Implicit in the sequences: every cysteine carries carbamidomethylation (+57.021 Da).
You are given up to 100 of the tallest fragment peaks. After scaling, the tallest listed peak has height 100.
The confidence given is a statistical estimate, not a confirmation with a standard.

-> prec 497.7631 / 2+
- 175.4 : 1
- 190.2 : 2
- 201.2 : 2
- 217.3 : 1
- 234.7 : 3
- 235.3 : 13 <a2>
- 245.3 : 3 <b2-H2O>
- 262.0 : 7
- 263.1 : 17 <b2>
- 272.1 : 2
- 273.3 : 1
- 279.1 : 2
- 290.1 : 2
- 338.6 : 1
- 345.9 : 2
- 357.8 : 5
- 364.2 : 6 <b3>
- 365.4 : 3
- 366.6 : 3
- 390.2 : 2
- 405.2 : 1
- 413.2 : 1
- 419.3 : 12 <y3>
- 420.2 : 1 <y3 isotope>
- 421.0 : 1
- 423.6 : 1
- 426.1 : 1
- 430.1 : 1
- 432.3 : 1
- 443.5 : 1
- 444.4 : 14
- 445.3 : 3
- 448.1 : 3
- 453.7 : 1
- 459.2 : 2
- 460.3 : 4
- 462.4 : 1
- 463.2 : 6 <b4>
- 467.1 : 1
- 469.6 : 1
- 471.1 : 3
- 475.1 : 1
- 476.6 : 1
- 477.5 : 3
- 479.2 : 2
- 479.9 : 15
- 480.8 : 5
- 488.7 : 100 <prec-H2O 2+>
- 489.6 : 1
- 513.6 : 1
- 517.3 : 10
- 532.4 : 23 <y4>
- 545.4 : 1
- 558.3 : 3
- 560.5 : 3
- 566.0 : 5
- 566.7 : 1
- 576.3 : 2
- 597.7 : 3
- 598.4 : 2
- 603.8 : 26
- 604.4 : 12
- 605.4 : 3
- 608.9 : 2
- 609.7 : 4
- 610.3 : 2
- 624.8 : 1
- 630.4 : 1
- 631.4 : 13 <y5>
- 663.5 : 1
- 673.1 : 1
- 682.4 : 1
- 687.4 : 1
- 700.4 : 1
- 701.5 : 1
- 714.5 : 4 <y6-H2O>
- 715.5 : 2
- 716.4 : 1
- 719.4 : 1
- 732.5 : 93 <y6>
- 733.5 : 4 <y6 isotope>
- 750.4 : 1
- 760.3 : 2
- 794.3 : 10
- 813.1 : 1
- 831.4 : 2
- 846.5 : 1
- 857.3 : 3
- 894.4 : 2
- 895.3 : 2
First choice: YVTVIEDR
Certainty: near certain
Chemical formula: C44H71N11O15 | Calculated monoisotopic mass: 993.5131 Da | Matched intensity: 56% | Bonds covered: 4 of 7 | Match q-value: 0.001 | Protein: Aminopeptidase C (Os06g0215300, Q0DDM2) | Protein positions: 159-166 | Species: Oryza sativa | Order not fixed by the main ion series: Y1-V2, E6-R8

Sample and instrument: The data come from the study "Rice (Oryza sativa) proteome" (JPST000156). Organism(s): Oryza sativa. Recorded for this sample: material: undifferentiated cultured cells; extract: tryptic digest. The enzyme used for digestion was trypsin. The instrument in this experiment was LTQ Orbitrap. The fragment scans are low resolution (about ±0.5 m/z).